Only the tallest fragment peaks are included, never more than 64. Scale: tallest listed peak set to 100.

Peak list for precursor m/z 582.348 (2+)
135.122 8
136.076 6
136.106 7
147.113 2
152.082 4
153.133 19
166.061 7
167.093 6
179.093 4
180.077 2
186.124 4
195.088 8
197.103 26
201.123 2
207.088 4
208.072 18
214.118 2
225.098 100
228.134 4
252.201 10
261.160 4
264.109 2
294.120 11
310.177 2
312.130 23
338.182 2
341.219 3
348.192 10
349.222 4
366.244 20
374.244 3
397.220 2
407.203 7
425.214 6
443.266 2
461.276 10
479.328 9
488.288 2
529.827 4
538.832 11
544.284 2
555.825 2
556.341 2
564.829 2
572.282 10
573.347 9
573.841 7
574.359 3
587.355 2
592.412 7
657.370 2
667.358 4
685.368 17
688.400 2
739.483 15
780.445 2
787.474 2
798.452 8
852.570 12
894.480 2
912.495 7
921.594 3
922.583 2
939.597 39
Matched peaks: y1 (153.133) | y2 (252.201) | y3 (366.244) | y4 (479.328) | y5 (592.412) | y6 (739.483) | y7 (852.570) | y8 (939.597) | y9++ (538.832) | b2 (225.098) | b3 (312.130) | b4 (425.214) | b5 (572.282) | b6 (685.368) | b7 (798.452) | b8 (912.495) | y1-H2O (135.122) | y1-NH3 (136.106) | y8-H2O (921.594) | y9-H2O++ (529.827) | b2-H2O (207.088) | b3-H2O (294.120) | b4-H2O (407.203) | b6-H2O (667.358) | b7-H2O (780.445) | b8-H2O (894.480) | a2 (197.103) | a4 (397.220) | a5 (544.284) | a6 (657.370) | precursor-H2O++ (573.347) | int. NV-CO (186.124) | int. SI (201.123) | int. NV (214.118) | int. IN (228.134) | int. IF (261.160) | int. HSI (338.182) | int. LIN (341.219) | int. SIF (348.192) | int. IFL (374.244) | int. SIFL (461.276) | int. FLIN (488.288) | precursor-H2O++ iso1 (573.841) | y8-H2O iso1 (922.583)
Proposed peptide: SHSIFLINVK[Label:13C(6)]
Assignment confidence: almost certain, 99%
Modified residues: a heavy SILAC label on K10; Share of listed intensity explained: 85%; Bond coverage: 9 of 9; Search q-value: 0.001; Source protein: Kinesin-1 heavy chain (KIF5B, P33176); Location: 204-213; Residues whose order the peaks leave open: none

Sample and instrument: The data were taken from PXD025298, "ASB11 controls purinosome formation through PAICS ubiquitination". This sample is of Homo sapiens origin. Recorded for this sample: material: kidney cells; treatment: proteasome inhibitor MG132; dose: 1 mM; time: 16 hours; medium: SILAC DMEM with 10% dialyzed fetal bovine serum; extract: K-ε-GG ubiquitin remnant peptide enrichment; method: SILAC (heavy Arg10/Lys6 vs light), Orbitrap Elite; silac mix: ASB11 overexpression (heavy) vs empty vector (light). Proteolytic enzyme: trypsin. How were the ions fragmented? By HCD.